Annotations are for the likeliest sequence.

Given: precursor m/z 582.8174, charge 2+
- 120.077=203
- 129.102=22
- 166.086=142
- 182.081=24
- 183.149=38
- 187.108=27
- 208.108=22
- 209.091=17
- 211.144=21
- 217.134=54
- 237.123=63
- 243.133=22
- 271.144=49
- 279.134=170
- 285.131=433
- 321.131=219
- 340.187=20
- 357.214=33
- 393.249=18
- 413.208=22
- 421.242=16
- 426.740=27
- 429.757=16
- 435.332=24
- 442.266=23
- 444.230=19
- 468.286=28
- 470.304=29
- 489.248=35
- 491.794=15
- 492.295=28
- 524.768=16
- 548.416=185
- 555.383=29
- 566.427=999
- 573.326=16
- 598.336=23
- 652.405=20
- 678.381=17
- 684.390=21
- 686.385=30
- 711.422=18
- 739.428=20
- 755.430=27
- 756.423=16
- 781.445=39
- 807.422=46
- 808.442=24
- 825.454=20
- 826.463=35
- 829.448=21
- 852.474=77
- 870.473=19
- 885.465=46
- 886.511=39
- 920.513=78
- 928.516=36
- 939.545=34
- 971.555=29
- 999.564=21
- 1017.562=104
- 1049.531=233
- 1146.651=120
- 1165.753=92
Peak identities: y1 +F (166.09), y2 +A (237.12), y6 (678.38), y7 +E (807.42), y8 +L (920.51), y9 +P (1017.56), b6 (686.39), b8 +LE (928.52), b9 +A (999.56), a2 (217.13), a9 (971.56)
Potential peptides: {"FPLEKALEAF": "highly likely, 90%"}
Mods: none
Theoretical neutral mass: 1163.6227 Da
Explained intensity: 14%
Species: Homo sapiens
Observed mass: 1163.620 Da
Order not shown by the fragments: K5-A6, L7-E8

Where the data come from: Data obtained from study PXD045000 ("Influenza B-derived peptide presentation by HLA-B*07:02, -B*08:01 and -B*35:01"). Organism of origin: Homo sapiens. The sample: strain: C1R.B*35:01; material: B-lymphoblastoid cells; genotype: transfected with HLA-B*35:01; treatment: uninfected; extract: HLA class I peptides immunopurified with W6/32 antibody; fraction: pool 4. Peptides analyzed as is, no protease digest. The instrument in this experiment was Q Exactive.